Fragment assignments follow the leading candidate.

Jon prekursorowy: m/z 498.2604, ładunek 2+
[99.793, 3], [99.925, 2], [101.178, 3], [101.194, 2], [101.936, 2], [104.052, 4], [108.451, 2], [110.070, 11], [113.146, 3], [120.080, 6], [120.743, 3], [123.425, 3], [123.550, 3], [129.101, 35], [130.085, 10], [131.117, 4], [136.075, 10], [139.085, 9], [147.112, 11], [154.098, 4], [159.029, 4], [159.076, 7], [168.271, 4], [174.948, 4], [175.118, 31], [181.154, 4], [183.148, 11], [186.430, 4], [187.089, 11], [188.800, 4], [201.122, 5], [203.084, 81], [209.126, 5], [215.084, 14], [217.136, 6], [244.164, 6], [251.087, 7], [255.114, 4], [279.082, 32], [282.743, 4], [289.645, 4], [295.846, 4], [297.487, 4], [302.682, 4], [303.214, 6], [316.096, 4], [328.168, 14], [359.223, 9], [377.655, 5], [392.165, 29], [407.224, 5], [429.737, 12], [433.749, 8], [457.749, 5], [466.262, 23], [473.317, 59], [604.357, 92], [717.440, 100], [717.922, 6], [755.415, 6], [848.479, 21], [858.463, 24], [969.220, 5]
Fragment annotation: 175.118 = y1, 303.214 = y2, 473.317 = y4, 604.357 = y5, 302.682 = y5(2+), 717.440 = y6, 359.223 = y6(2+), 848.479 = y7, 279.082 = b2, 392.165 = b3, 215.084 = b2-CH4SO, 328.168 = b3-CH4SO, 251.087 = a2, 466.262 = p-CH4SO(2+), 104.052 = imm. M
Proposed peptides:
  M[+15.9949]MLMGLKR (confidence 0.98)
Modifications: oxidation on M1
Calculated mass: 994.5126 Da
Intensity explained: 54%
From protein: Acyl-CoA dehydrogenase domain protein (Fjoh_4756, A5FAM0)
Protein positions: 565-572
Organism: Flavobacterium johnsoniae
Residues whose order the peaks leave open: G5-L6

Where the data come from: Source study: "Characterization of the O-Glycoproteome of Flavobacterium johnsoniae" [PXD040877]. Sample species: Flavobacterium johnsoniae UW101. Sample details: strain: UW101; material: soluble fraction; extract: SDS-PAGE gel bands, trypsin digest. Proteins were subjected to digestion with trypsin. Instrument | Orbitrap Fusion Lumos.